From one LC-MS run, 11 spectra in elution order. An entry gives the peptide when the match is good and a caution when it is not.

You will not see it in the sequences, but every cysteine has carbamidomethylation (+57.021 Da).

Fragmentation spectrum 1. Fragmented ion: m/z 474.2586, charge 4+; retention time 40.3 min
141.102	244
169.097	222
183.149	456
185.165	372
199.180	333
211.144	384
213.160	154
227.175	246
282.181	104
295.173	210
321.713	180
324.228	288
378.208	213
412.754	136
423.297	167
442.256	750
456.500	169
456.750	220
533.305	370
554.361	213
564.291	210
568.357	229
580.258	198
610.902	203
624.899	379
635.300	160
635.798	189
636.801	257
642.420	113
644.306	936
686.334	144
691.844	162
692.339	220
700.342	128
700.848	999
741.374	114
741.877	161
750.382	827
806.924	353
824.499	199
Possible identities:
1. APLLVLCEDHRGRMVK [good]
What each peak is:
141.102	244	a2
169.097	222	b2
183.149	456	int PL-CO
185.165	372	int LV-CO
199.180	333	int LL-CO
211.144	384	int PL
213.160	154	int LV
227.175	246	int LL
282.181	104	b3
295.173	210	y7+++
321.713	180	unknown
324.228	288	int PLL
378.208	213	unknown
412.754	136	unknown
423.297	167	int PLLV
442.256	750	y7++
456.500	169	y15++++
456.750	220	y15++++ M+1
533.305	370	unknown
554.361	213	unknown
564.291	210	y9++
568.357	229	unknown
580.258	198	unknown
610.902	203	unknown
624.899	379	unknown
635.300	160	y10-H2O++
635.798	189	y10-NH3++
636.801	257	unknown
642.420	113	unknown
644.306	936	y10++
686.334	144	unknown
691.844	162	y11-H2O++
692.339	220	y11-NH3++
700.342	128	unknown
700.848	999	y11++
741.374	114	y12-H2O++
741.877	161	y12-H2O++ M+1
750.382	827	y12++
806.924	353	y13++
824.499	199	unknown

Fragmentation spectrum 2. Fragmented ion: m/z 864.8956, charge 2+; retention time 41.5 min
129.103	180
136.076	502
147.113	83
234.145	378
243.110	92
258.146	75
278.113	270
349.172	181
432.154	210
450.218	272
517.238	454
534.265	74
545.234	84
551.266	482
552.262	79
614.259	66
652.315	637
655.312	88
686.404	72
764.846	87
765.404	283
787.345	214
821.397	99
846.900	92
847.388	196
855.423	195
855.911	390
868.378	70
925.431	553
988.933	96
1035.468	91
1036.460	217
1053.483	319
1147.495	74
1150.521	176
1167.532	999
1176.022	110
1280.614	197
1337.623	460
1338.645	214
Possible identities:
1. GGYNGLNQCLTTTDSK [firm]
What each peak is:
129.103	180	y1-H2O
136.076	502	imm Y
147.113	83	y1
234.145	378	y2
243.110	92	int NQ
258.146	75	unknown
278.113	270	b3
349.172	181	y3
432.154	210	b5-NH3
450.218	272	y4
517.238	454	unknown
534.265	74	unknown
545.234	84	b6-NH3
551.266	482	y5
552.262	79	unknown
614.259	66	unknown
652.315	637	y6
655.312	88	unknown
686.404	72	unknown
764.846	87	unknown
765.404	283	y7
787.345	214	unknown
821.397	99	unknown
846.900	92	unknown
847.388	196	unknown
855.423	195	unknown
855.911	390	unknown
868.378	70	unknown
925.431	553	y8
988.933	96	unknown
1035.468	91	y9-H2O
1036.460	217	y9-NH3
1053.483	319	y9
1147.495	74	unknown
1150.521	176	unknown
1167.532	999	y10
1176.022	110	unknown
1280.614	197	y11
1337.623	460	y12
1338.645	214	unknown

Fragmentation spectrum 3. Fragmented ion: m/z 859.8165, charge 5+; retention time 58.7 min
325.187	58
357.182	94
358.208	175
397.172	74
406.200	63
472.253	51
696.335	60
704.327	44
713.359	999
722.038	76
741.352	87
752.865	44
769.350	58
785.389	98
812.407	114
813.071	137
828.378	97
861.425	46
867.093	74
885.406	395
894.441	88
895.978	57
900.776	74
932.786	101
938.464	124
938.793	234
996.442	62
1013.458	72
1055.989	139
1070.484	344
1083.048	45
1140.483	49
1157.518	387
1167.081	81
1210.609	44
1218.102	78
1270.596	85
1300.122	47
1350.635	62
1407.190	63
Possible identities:
1. IEYAKPTRLNVFKNDQDTWDYTNPNLSGQGDPGSNPNK picked at isotope +1 [fair]
What each peak is:
325.187	58	int PNL
357.182	94	y7++
358.208	175	y3
397.172	74	unknown
406.200	63	b3
472.253	51	y4
696.335	60	y7-NH3
704.327	44	unknown
713.359	999	y7
722.038	76	unknown
741.352	87	y15++
752.865	44	unknown
769.350	58	unknown
785.389	98	unknown
812.407	114	b20+++
813.071	137	unknown
828.378	97	y8
861.425	46	unknown
867.093	74	unknown
885.406	395	y9
894.441	88	unknown
895.978	57	unknown
900.776	74	unknown
932.786	101	unknown
938.464	124	b23+++
938.793	234	b23+++ M+1
996.442	62	y10-NH3
1013.458	72	y10
1055.989	139	unknown
1070.484	344	y11
1083.048	45	unknown
1140.483	49	y12-NH3
1157.518	387	y12
1167.081	81	unknown
1210.609	44	unknown
1218.102	78	b20++
1270.596	85	y13
1300.122	47	unknown
1350.635	62	unknown
1407.190	63	b23++

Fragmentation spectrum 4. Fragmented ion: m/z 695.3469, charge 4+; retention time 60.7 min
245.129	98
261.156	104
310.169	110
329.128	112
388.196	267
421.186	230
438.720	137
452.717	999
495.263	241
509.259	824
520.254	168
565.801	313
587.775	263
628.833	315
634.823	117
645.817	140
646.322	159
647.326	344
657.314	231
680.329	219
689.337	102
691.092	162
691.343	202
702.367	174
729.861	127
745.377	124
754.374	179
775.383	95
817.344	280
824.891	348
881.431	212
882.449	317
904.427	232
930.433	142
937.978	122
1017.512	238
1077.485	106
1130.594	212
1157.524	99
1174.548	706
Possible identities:
1. [Gln->pyro-Glu]-QLERHQELLCSVKPFICHVCNK [firm]
What each peak is:
245.129	98	int PF
261.156	104	y2
310.169	110	unknown
329.128	112	unknown
388.196	267	b6++
421.186	230	y3
438.720	137	unknown
452.717	999	b7++
495.263	241	unknown
509.259	824	b8++
520.254	168	y4
565.801	313	b9++
587.775	263	y9++
628.833	315	unknown
634.823	117	unknown
645.817	140	b10++
646.322	159	b10++ M+1
647.326	344	b5
657.314	231	y5
680.329	219	b11-H2O++
689.337	102	b11++
691.092	162	parent-NH3++++
691.343	202	parent-NH3++++ M+1
702.367	174	unknown
729.861	127	b12-H2O++
745.377	124	unknown
754.374	179	int PFICHV
775.383	95	b6
817.344	280	y6
824.891	348	y13++
881.431	212	y14++
882.449	317	unknown
904.427	232	b7
930.433	142	y7
937.978	122	y15++
1017.512	238	b8
1077.485	106	unknown
1130.594	212	b9
1157.524	99	y9-NH3
1174.548	706	y9

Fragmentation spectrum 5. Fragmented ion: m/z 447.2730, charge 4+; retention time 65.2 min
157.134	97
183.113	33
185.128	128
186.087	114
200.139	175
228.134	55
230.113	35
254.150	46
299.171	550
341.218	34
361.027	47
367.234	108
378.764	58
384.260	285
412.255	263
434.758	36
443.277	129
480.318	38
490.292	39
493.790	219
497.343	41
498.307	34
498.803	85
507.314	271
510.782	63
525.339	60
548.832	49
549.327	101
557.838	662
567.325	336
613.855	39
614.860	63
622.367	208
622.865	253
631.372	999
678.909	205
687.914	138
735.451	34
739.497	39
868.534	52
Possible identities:
1. LANILFTQELARRLK [firm]
What each peak is:
157.134	97	a2
183.113	33	unknown
185.128	128	b2
186.087	114	int AN
200.139	175	y3-NH3++
228.134	55	int NI
230.113	35	int TQ
254.150	46	unknown
299.171	550	b3
341.218	34	int NIL
361.027	47	unknown
367.234	108	unknown
378.764	58	y6++
384.260	285	a4
412.255	263	b4
434.758	36	unknown
443.277	129	unknown
480.318	38	unknown
490.292	39	unknown
493.790	219	unknown
497.343	41	a5
498.307	34	y8-H2O++
498.803	85	y8-NH3++
507.314	271	y8++
510.782	63	unknown
525.339	60	b5
548.832	49	y9-H2O++
549.327	101	y9-NH3++
557.838	662	y9++
567.325	336	unknown
613.855	39	unknown
614.860	63	unknown
622.367	208	y10-H2O++
622.865	253	y10-NH3++
631.372	999	y10++
678.909	205	y11-H2O++
687.914	138	y11++
735.451	34	y12-H2O++
739.497	39	y6-NH3
868.534	52	y7-NH3

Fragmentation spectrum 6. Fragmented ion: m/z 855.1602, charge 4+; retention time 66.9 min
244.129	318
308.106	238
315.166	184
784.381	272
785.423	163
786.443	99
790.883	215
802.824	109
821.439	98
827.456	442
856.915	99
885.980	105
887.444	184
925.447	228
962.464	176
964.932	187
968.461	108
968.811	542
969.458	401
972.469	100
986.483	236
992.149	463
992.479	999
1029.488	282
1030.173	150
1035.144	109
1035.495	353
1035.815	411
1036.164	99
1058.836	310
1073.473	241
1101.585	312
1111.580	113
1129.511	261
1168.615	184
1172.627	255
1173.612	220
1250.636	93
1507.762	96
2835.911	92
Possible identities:
1. GSVAEAEDCYNTALRLCPTHADSLNNLANIK [good]
What each peak is:
244.129	318	b3
308.106	238	unknown
315.166	184	b4
784.381	272	unknown
785.423	163	unknown
786.443	99	y7
790.883	215	unknown
802.824	109	unknown
821.439	98	unknown
827.456	442	unknown
856.915	99	unknown
885.980	105	unknown
887.444	184	unknown
925.447	228	y24+++
962.464	176	unknown
964.932	187	unknown
968.461	108	y25+++
968.811	542	unknown
969.458	401	unknown
972.469	100	unknown
986.483	236	unknown
992.149	463	y26+++
992.479	999	y26+++ M+1
1029.488	282	unknown
1030.173	150	unknown
1035.144	109	y27+++
1035.495	353	unknown
1035.815	411	unknown
1036.164	99	unknown
1058.836	310	y28+++
1073.473	241	unknown
1101.585	312	y10
1111.580	113	y20++
1129.511	261	unknown
1168.615	184	y21++
1172.627	255	y11
1173.612	220	unknown
1250.636	93	unknown
1507.762	96	y14
2835.911	92	unknown

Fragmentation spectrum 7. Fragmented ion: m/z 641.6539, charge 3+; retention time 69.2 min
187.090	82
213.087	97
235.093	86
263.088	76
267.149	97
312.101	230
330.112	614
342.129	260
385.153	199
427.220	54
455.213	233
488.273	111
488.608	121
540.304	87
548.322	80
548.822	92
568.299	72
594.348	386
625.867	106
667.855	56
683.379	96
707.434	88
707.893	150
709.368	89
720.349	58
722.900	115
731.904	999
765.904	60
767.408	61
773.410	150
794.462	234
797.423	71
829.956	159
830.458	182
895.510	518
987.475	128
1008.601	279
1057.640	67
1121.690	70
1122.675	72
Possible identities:
1. [Gln->pyro-Glu]-QSMMPDELLTSLPRHGK [firm]
What each peak is:
187.090	82	unknown
213.087	97	int PD
235.093	86	int MM-CO
263.088	76	int MM
267.149	97	unknown
312.101	230	b3-H2O
330.112	614	b3
342.129	260	int PDE
385.153	199	unknown
427.220	54	unknown
455.213	233	int PDEL
488.273	111	unknown
488.608	121	unknown
540.304	87	unknown
548.322	80	unknown
548.822	92	unknown
568.299	72	int PDELL
594.348	386	y5
625.867	106	y11++
667.855	56	unknown
683.379	96	y12++
707.434	88	y6
707.893	150	unknown
709.368	89	unknown
720.349	58	unknown
722.900	115	y13-H2O++
731.904	999	y13++
765.904	60	unknown
767.408	61	unknown
773.410	150	unknown
794.462	234	y7
797.423	71	y14++
829.956	159	unknown
830.458	182	unknown
895.510	518	y8
987.475	128	unknown
1008.601	279	y9
1057.640	67	unknown
1121.690	70	y10
1122.675	72	unknown

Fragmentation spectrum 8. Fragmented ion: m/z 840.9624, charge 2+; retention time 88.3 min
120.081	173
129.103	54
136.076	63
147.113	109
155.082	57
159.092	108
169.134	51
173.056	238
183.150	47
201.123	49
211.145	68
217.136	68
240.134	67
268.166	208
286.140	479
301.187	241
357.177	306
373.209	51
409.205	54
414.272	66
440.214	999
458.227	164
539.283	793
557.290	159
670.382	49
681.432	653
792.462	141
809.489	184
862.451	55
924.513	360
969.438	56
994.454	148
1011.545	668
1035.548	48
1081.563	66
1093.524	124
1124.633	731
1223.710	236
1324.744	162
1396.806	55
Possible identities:
1. [Carbamyl]-ELATVLSDQPGLLGPK [firm]
What each peak is:
120.081	173	unknown
129.103	54	y1-H2O
136.076	63	unknown
147.113	109	y1
155.082	57	int PG
159.092	108	unknown
169.134	51	unknown
173.056	238	b1
183.150	47	unknown
201.123	49	int TV
211.145	68	unknown
217.136	68	unknown
240.134	67	unknown
268.166	208	int PGL
286.140	479	b2
301.187	241	y3
357.177	306	b3
373.209	51	unknown
409.205	54	unknown
414.272	66	y4
440.214	999	b4-H2O
458.227	164	b4
539.283	793	b5-H2O
557.290	159	b5
670.382	49	b6
681.432	653	y7
792.462	141	y8-NH3
809.489	184	y8
862.451	55	unknown
924.513	360	y9
969.438	56	unknown
994.454	148	unknown
1011.545	668	y10
1035.548	48	unknown
1081.563	66	unknown
1093.524	124	unknown
1124.633	731	y11
1223.710	236	y12
1324.744	162	y13
1396.806	55	unknown

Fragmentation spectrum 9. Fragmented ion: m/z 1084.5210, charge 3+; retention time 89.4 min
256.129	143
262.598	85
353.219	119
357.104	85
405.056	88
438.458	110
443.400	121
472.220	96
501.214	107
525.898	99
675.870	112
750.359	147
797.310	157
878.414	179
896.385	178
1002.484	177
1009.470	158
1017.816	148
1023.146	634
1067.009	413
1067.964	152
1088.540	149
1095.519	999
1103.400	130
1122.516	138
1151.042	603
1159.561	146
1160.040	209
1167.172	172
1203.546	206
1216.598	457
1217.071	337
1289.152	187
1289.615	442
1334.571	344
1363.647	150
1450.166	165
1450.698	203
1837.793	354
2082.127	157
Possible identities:
1. ALPASSFM[Oxidation]LQGPVVTESSVMGHLVCCLCGK [good]
What each peak is:
256.129	143	int PAS
262.598	85	unknown
353.219	119	b4
357.104	85	unknown
405.056	88	unknown
438.458	110	unknown
443.400	121	unknown
472.220	96	unknown
501.214	107	unknown
525.898	99	unknown
675.870	112	unknown
750.359	147	unknown
797.310	157	y6
878.414	179	unknown
896.385	178	y7
1002.484	177	unknown
1009.470	158	y8
1017.816	148	unknown
1023.146	634	y28+++
1067.009	413	y19++
1067.964	152	unknown
1088.540	149	unknown
1095.519	999	y20++
1103.400	130	unknown
1122.516	138	unknown
1151.042	603	y21-NH3++
1159.561	146	y21++
1160.040	209	unknown
1167.172	172	unknown
1203.546	206	y10
1216.598	457	b12
1217.071	337	unknown
1289.152	187	unknown
1289.615	442	y23++
1334.571	344	y11
1363.647	150	unknown
1450.166	165	y26++
1450.698	203	unknown
1837.793	354	y16
2082.127	157	unknown

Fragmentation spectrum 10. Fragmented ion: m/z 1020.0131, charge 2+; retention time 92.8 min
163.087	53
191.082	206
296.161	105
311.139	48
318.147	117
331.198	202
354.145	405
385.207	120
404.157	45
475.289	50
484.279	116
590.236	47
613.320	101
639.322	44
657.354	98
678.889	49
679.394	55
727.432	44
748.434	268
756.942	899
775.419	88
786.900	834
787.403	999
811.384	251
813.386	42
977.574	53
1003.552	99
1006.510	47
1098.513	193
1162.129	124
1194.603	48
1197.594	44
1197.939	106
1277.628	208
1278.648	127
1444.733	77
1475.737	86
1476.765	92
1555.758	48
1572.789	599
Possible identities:
1. [Carbamyl]-FYLPPTPGSEFIGDVTQK [good]
What each peak is:
163.087	53	a1
191.082	206	b1
296.161	105	int PPT
311.139	48	unknown
318.147	117	unknown
331.198	202	unknown
354.145	405	b2
385.207	120	int IGDV
404.157	45	unknown
475.289	50	y4
484.279	116	unknown
590.236	47	unknown
613.320	101	unknown
639.322	44	y12++
657.354	98	unknown
678.889	49	unknown
679.394	55	unknown
727.432	44	unknown
748.434	268	unknown
756.942	899	unknown
775.419	88	unknown
786.900	834	y15++
787.403	999	y15++ M+1
811.384	251	unknown
813.386	42	unknown
977.574	53	unknown
1003.552	99	unknown
1006.510	47	unknown
1098.513	193	unknown
1162.129	124	unknown
1194.603	48	unknown
1197.594	44	unknown
1197.939	106	unknown
1277.628	208	y12
1278.648	127	unknown
1444.733	77	unknown
1475.737	86	y14
1476.765	92	unknown
1555.758	48	y15-NH3
1572.789	599	y15

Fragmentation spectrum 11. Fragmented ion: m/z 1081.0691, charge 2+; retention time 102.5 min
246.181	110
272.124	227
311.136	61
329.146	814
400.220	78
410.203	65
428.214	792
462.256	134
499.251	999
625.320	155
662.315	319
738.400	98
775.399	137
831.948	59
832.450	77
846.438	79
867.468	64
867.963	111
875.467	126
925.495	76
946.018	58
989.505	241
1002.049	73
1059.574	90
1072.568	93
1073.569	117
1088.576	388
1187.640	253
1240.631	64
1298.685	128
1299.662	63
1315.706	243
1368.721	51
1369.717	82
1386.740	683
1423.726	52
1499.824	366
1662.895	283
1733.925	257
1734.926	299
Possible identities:
1. [Carbamyl]-DLGVAYIAQVVNHLYSEVK [firm]
What each peak is:
246.181	110	y2
272.124	227	b2
311.136	61	b3-H2O
329.146	814	b3
400.220	78	a4
410.203	65	b4-H2O
428.214	792	b4
462.256	134	y4
499.251	999	b5
625.320	155	y5
662.315	319	b6
738.400	98	y6
775.399	137	b7
831.948	59	y14++
832.450	77	y14++ M+1
846.438	79	b8
867.468	64	y15++
867.963	111	y15++ M+1
875.467	126	y7
925.495	76	unknown
946.018	58	unknown
989.505	241	y8
1002.049	73	y18++
1059.574	90	unknown
1072.568	93	unknown
1073.569	117	b10
1088.576	388	y9
1187.640	253	y10
1240.631	64	unknown
1298.685	128	y11-NH3
1299.662	63	unknown
1315.706	243	y11
1368.721	51	y12-H2O
1369.717	82	y12-NH3
1386.740	683	y12
1423.726	52	b13
1499.824	366	y13
1662.895	283	y14
1733.925	257	y15
1734.926	299	y15 M+1

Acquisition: Organism(s): Homo sapiens. Recorded for this sample: strain: U2OS; treatment: hydroxyurea; time: 24 h; extract: His10-SUMO-2 conjugate purification (denaturing). Digestion enzyme: trypsin. Peptide fragmentation: HCD.